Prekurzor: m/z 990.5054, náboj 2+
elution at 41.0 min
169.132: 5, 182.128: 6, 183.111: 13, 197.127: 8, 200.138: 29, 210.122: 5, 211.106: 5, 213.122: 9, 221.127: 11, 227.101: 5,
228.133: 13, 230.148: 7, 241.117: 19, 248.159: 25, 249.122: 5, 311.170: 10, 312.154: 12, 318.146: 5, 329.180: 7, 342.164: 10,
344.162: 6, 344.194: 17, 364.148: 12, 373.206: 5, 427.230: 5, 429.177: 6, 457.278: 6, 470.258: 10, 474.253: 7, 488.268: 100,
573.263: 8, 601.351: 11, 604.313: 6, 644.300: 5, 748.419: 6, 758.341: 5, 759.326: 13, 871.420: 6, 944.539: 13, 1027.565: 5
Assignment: QVTFDQGIM(ox)PVFIPE(me)TK (tentative)
Precursor neutral mass: 1978.996 Da
What each peak is: [(169.132, "int PV-CO"), (197.127, "int PV"), (200.138, "a2"), (210.122, "b2-H2O"), (211.106, "b2-NH3"), (213.122, "int PE(me)-CO"), (221.127, "int TF-CO"), (228.133, "b2"), (230.148, "y2-H2O"), (241.117, "int PE(me)"), (248.159, "y2"), (249.122, "int TF"), (311.170, "b3-H2O"), (312.154, "b3-NH3"), (318.146, "int GIM(ox)"), (329.180, "b3"), (342.164, "int PE(me)T"), (344.162, "int M(ox)PV"), (344.194, "int PVF"), (364.148, "int TFD"), (373.206, "y3-H2O"), (457.278, "int PVFI"), (470.258, "y4-H2O"), (488.268, "y4"), (573.263, "b5-H2O"), (601.351, "y5"), (748.419, "y6"), (758.341, "b7-H2O"), (759.326, "b7-NH3"), (871.420, "b8-H2O"), (944.539, "y8")]

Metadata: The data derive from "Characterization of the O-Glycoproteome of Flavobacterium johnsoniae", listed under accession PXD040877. Organism of origin: Flavobacterium johnsoniae UW101. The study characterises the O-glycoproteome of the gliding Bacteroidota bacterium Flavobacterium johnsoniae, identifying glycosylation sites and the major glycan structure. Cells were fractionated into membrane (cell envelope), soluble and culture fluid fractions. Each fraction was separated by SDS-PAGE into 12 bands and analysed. Conditions of this sample: strain: UW101; material: soluble fraction; extract: SDS-PAGE gel bands, trypsin digest. Protease for the digest: trypsin. MS/MS acquired on Orbitrap Fusion Lumos.